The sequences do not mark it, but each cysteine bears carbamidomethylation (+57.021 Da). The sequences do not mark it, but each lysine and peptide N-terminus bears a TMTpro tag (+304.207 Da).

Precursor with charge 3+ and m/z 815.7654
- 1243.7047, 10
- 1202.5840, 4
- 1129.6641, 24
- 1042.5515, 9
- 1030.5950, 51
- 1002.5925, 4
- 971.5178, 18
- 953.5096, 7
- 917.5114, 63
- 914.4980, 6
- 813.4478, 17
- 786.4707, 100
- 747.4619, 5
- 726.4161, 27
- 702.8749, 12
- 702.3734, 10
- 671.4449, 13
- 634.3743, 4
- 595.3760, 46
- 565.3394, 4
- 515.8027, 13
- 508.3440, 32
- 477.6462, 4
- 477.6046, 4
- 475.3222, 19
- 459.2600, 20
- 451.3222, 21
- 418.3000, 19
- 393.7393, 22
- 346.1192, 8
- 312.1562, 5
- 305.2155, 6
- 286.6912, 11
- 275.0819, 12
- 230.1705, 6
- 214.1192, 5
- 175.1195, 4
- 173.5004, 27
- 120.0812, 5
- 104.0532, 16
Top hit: LGPVDMLVNCAGTSMSGK 99%
Modified residues: only the fixed ones; Formula: C91[13C]14H179N23[15N]4O32S3; Mass error: +0.9 ppm; Share of listed intensity explained: 77%; Bonds covered: 16 of 17; Protein: 3-ketodihydrosphingosine reductase (Kdsr, Q6GV12); Protein positions: 112-129; Taxon: Mus musculus; Order not shown by the fragments: P3-V4
Ions assigned: 104.05 (M immonium) | 214.12 (int VN) | 275.08 (int NC) | 305.22 (whole tag) | 312.16 (int PVD) | 346.12 (int NCA) | 418.30 (b1) | 451.32 (y1) | 475.32 (b2) | 508.34 (y2) | 595.38 (y3) | 671.44 (b4) | 726.42 (y4) | 786.47 (b5) | 813.45 (y5) | 914.50 (y6) | 917.51 (b6) | 953.51 (y7-H2O) | 971.52 (y7) | 1030.60 (b7) | 1042.55 (y8) | 1129.66 (b8) | 1202.58 (y9) | 1243.70 (b9)

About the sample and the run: Biological source: Mus musculus. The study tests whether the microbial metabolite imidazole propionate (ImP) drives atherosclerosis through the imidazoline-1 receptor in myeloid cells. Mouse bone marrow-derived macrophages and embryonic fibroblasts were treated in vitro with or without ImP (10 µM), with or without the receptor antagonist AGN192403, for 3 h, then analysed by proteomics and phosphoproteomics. For digestion, trypsin was used. The fragmentation method was HCD, and the measurements were made on Orbitrap Fusion.